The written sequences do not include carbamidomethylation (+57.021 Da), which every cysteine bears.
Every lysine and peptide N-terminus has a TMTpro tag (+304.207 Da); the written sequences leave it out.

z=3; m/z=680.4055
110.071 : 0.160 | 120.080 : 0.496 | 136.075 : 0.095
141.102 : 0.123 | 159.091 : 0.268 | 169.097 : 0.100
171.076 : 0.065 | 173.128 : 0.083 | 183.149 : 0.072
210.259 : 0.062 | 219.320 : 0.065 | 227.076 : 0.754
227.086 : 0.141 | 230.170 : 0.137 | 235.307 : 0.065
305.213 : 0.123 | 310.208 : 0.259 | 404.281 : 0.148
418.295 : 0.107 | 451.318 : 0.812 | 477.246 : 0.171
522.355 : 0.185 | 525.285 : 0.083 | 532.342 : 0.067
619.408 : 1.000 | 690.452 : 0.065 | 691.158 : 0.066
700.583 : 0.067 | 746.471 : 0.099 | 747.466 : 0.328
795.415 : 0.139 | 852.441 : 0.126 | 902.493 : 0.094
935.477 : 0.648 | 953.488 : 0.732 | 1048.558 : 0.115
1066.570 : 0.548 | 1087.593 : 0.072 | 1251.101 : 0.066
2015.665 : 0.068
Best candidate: VFEDGTLILGAPAK
Confidence: very strong
Modifications: only the fixed ones | Intensity explained: 66% | Backbone bonds with an ion: 9 of 13
Ions assigned:
ion	m/z
y(1)	451.318
y(2)	522.355
y(3)	619.408
y(3)++	310.208
y(5)	747.466
b(1)	404.281
b(4)	795.415
b(5)	852.441
b(6)	953.488
b(7)	1066.570
b(6)-H2O	935.477
b(7)-H2O	1048.558
AP-CO internal	141.102
AP internal	169.097
imm(F)	120.080
intact tag	305.213

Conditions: Protease used: trypsin. Data were collected on Orbitrap Exploris 480. Peaks come from MaxQuant's processed lists, in which most multiply charged fragments are given as 1+.